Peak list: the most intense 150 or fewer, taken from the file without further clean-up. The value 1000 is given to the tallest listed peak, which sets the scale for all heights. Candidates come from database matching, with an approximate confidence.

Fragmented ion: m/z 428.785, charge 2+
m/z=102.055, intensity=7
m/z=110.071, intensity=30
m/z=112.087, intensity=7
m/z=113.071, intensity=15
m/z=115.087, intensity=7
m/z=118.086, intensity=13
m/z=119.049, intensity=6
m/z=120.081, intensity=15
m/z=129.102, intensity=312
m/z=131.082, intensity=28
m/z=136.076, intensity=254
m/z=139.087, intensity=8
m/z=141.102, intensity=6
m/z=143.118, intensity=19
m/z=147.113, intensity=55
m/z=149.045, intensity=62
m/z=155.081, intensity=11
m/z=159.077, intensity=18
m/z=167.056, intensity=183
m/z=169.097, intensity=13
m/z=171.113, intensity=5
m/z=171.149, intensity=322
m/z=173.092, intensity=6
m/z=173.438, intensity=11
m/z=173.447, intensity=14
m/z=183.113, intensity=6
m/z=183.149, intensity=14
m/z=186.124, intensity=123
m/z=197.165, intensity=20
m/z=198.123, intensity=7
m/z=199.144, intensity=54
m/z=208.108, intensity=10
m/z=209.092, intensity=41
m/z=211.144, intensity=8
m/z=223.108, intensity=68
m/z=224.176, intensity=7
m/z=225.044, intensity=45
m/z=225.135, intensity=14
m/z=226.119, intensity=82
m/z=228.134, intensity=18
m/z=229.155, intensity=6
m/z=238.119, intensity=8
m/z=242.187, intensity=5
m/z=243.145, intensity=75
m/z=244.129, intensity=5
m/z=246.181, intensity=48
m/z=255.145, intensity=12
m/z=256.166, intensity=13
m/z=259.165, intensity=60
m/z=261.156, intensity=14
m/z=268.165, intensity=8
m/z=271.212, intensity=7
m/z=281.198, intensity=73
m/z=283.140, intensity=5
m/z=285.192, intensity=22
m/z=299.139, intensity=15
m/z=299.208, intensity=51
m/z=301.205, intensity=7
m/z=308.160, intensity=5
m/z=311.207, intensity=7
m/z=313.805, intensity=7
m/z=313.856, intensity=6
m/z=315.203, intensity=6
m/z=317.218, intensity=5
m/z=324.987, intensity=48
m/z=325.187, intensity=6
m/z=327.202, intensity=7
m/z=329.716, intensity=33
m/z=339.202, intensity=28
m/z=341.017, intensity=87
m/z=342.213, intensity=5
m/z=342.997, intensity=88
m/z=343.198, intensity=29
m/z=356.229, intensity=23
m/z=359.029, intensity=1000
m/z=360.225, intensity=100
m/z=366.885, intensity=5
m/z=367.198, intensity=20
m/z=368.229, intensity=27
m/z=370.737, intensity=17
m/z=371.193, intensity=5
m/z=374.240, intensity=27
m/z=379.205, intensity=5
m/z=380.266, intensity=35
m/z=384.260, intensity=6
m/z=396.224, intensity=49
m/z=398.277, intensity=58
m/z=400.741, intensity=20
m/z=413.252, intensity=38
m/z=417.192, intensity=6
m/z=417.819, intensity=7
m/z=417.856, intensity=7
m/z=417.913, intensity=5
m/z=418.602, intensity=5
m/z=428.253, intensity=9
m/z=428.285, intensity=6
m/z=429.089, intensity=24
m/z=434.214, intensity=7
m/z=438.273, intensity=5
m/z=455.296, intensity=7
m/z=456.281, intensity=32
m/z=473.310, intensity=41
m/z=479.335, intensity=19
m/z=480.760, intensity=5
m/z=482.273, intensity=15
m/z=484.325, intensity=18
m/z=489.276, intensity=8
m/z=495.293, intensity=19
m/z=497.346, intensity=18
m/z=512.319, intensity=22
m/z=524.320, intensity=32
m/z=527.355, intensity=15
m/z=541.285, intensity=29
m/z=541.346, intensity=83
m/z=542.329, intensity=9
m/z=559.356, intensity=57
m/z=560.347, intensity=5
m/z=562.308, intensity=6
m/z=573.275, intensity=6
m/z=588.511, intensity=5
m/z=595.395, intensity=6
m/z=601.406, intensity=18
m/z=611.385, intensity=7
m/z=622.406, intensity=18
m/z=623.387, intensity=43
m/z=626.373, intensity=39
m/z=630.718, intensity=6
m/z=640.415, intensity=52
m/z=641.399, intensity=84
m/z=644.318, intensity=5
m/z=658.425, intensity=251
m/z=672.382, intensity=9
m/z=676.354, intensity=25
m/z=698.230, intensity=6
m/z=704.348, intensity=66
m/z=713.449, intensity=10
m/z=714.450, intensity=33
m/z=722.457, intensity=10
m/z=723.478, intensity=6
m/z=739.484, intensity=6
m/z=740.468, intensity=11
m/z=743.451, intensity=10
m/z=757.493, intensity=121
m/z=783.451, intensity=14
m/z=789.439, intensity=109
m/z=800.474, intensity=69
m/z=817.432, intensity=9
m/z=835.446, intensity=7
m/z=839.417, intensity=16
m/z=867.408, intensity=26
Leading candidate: VVGKINKV
Assignment confidence: 0.99
Modified residues: none
Theoretical neutral mass: 855.5542 Da
Share of listed intensity explained: 26%
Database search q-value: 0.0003
From protein: Thrombospondin-3 (THBS3, P49746)
Taxon: Homo sapiens
Precursor neutral mass: 855.555 Da
Stretches of unproven order: none
Labelled peaks: 118.086 (y1), 171.149 (a2), 199.144 (b2), 229.155 (y2-NH3), 246.181 (y2), 256.166 (b3), 285.192 (VGK internal), 299.208 (GKI internal), 301.205 (y5^2), 329.716 (y6^2), 342.213 (y3-H2O), 343.198 (y3-NH3), 356.229 (KIN internal), 360.225 (y3), 370.737 (y7-NH3^2), 384.260 (b4), 398.277 (VGKI internal), 413.252 (GKIN internal), 455.296 (y4-H2O), 456.281 (y4-NH3), 473.310 (y4), 479.335 (b5-H2O), 484.325 (KINK internal), 497.346 (b5), 601.406 (y5), 611.385 (b6), 641.399 (y6-NH3), 658.425 (y6), 722.457 (b7-NH3), 739.484 (b7), 740.468 (y7-NH3), 757.493 (y7)

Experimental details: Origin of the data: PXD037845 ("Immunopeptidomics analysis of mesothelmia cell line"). The sample originates from Homo sapiens. These are peptides measured without any protease digest. Instrument used: Orbitrap Fusion.